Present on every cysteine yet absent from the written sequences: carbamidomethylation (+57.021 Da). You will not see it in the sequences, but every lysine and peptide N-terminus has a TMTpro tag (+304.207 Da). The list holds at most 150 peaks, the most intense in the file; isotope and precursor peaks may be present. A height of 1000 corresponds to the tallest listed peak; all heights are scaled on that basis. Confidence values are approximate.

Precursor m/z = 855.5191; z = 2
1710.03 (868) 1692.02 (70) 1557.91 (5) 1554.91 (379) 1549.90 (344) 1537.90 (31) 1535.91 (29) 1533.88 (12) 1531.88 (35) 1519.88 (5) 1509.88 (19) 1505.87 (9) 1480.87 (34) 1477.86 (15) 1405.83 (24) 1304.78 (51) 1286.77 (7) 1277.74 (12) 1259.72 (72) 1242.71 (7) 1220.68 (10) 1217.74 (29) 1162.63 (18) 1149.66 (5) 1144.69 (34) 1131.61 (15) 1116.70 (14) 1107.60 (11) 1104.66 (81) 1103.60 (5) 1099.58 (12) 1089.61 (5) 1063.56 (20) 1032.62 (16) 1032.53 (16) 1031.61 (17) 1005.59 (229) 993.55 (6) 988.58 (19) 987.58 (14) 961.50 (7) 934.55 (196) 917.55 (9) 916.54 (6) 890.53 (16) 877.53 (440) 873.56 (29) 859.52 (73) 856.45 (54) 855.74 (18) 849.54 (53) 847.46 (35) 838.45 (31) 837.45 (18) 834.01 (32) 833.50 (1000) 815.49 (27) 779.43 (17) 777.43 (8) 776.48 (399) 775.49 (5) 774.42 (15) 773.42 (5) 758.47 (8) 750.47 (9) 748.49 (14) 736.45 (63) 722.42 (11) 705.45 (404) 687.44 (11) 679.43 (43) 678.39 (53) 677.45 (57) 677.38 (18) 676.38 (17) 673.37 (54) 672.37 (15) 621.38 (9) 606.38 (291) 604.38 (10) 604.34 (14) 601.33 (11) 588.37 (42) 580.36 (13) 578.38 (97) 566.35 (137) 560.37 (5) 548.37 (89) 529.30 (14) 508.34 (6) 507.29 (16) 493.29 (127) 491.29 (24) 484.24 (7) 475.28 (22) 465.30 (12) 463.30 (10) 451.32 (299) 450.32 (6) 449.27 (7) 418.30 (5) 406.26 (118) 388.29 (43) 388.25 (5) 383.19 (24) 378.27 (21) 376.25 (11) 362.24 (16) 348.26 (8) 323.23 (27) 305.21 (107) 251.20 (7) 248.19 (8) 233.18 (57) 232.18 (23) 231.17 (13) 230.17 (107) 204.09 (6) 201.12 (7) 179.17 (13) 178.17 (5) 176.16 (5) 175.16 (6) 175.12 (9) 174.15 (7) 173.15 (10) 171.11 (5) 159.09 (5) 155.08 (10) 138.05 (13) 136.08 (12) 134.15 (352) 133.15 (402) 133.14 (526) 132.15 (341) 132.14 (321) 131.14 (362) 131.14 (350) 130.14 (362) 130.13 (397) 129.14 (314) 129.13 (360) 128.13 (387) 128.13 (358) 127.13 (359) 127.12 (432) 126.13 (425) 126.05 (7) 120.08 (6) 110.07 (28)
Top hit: TSLVATPGIDK (near certain)
PTMs: only the fixed ones; Calculated mass: 1709.0220 Da; Intensity explained: 83%; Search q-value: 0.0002; Protein match: HID1 domain containing (Hid1, D4A0C3); Position in protein: 615-625; Protein's organism: Rattus norvegicus; Precursor neutral mass: 1709.024 Da
Peak annotations:
451.32 y1
566.35 y2
679.43 y3
736.45 y4
833.50 y5
934.55 y6
1005.59 y7
1104.66 y8
1217.74 y9
1304.78 y10
406.26 b1
493.29 b2
606.38 b3
705.45 b4
776.48 b5
877.53 b6
1031.61 b8
1144.69 b9
1259.72 b10
815.49 y5-H2O
916.54 y6-H2O
987.58 y7-H2O
1286.77 y10-H2O
475.28 b2-H2O
588.37 b3-H2O
687.44 b4-H2O
758.47 b5-H2O
859.52 b6-H2O
378.27 a1
465.30 a2
578.38 a3
677.45 a4
748.49 a5
849.54 a6
1116.70 a9
1710.03 prec
155.08 internal PG
171.11 internal VA
201.12 internal SL
383.19 internal PGID
305.21 tag ion
126.13 tag reporter
127.12 tag reporter
127.13 tag reporter
128.13 tag reporter
128.13 tag reporter
129.13 tag reporter
129.14 tag reporter
130.13 tag reporter
130.14 tag reporter
131.14 tag reporter
131.14 tag reporter
132.14 tag reporter
132.15 tag reporter
133.14 tag reporter
133.15 tag reporter
134.15 tag reporter

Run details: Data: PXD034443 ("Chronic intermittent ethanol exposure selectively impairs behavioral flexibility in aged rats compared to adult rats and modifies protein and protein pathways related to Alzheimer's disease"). Derived from Rattus norvegicus. Sample conditions: material: hippocampus; time: young adult (8 weeks old at start); tmt mix: ethanol gavage and water gavage rats; fraction: 8. Protease: trypsin. Data acquired on Q Exactive HF.